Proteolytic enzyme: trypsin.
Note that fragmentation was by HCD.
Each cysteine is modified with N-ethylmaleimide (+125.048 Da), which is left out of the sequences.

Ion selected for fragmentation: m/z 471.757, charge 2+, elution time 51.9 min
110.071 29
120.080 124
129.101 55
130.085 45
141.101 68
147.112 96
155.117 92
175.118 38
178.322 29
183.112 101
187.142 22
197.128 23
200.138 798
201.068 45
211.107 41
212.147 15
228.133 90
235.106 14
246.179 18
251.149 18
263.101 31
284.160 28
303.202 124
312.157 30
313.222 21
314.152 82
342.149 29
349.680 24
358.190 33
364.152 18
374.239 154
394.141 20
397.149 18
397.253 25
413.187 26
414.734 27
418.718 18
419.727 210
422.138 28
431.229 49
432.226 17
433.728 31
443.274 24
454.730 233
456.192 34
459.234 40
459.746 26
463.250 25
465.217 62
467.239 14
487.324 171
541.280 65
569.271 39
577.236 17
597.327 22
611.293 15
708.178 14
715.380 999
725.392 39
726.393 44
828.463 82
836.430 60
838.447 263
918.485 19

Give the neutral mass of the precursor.
Applying (m/z − 1.00728) × 2 yields 941.499 Da.

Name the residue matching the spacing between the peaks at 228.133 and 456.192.
The gap comes to 228.059. The residue that fits is cysteine (C) with N-ethylmaleimide, residue mass 228.057.

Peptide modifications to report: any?
No, nothing to report.

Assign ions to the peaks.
{"715.38": "y6", "200.14": "a2", "487.32": "y5", "374.24": "y4", "303.20": "y3", "147.11": "y1", "228.13": "b2", "314.15": "internal-IC-CO", "828.46": "y7", "541.28": "a4", "129.10": "y1-H2O", "130.09": "y1-NH3", "211.11": "b2-NH3", "569.27": "b4", "456.19": "b3", "358.19": "y6++", "342.15": "internal-IC", "414.73": "y7++", "413.19": "internal-CLA", "463.25": "prec-NH3++", "349.68": "y6-NH3++", "246.18": "y2"}

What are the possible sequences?
NICLAGVK, 0.99

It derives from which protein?
Ubiquitin-activating enzyme E1 1 (Rt10032_c19g6147, A0A511KP31, Rhodotorula toruloides), residues 55 to 62; the same sequence is also encoded elsewhere (other genes: 2).

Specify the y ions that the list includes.
y1, y2, y3, y4, y5, y6 and y7.